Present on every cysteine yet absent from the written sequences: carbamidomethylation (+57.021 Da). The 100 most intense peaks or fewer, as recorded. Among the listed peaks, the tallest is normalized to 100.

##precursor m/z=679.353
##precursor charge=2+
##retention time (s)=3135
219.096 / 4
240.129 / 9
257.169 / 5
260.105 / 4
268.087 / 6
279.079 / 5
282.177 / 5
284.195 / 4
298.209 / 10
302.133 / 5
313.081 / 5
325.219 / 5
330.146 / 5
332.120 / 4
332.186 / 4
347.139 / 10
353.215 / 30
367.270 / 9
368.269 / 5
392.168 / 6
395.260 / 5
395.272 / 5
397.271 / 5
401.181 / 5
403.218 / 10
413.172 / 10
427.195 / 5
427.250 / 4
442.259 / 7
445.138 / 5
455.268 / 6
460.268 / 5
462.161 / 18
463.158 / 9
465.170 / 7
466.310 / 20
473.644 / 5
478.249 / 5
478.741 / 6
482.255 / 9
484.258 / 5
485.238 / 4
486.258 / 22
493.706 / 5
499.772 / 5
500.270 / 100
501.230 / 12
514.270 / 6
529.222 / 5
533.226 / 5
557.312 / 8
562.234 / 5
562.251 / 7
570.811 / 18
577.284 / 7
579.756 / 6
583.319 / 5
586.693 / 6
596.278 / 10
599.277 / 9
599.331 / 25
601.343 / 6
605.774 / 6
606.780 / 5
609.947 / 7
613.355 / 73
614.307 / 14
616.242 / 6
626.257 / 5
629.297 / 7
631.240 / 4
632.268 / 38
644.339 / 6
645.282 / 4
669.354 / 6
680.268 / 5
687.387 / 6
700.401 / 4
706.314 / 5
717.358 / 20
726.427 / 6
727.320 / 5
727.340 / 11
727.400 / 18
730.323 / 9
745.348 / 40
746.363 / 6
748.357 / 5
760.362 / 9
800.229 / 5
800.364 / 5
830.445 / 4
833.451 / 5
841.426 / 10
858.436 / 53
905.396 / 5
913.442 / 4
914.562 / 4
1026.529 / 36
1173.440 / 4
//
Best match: MQSDVAIIPALAE [almost certain]
PTMs: none; Chemical formula: C59H100N14O20S; Cleavages seen: 9 of 12; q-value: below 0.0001; Order not shown by the fragments: M1-Q2, V5-A6, A12-E13
Labelled peaks: [(219.10, "y2+"), (332.19, "y3+"), (403.22, "y4+"), (500.27, "y5+"), (613.36, "y6+"), (726.43, "y7+"), (260.11, "b2+"), (347.14, "b3+"), (462.16, "b4+"), (632.27, "b6+"), (745.35, "b7+"), (858.44, "b8+"), (1026.53, "b10+"), (482.26, "y5-H2O+"), (445.14, "b4-NH3+"), (727.34, "b7-H2O+"), (717.36, "a7+"), (830.45, "a8+"), (284.20, "int VAI"), (298.21, "int AII"), (302.13, "int SDV"), (353.22, "int PALA")]

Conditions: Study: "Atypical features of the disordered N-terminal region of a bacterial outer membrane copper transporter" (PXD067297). Biological source: Caulobacter vibrioides NA1000. Proteolysis: trypsin. Measured on timsTOF Pro.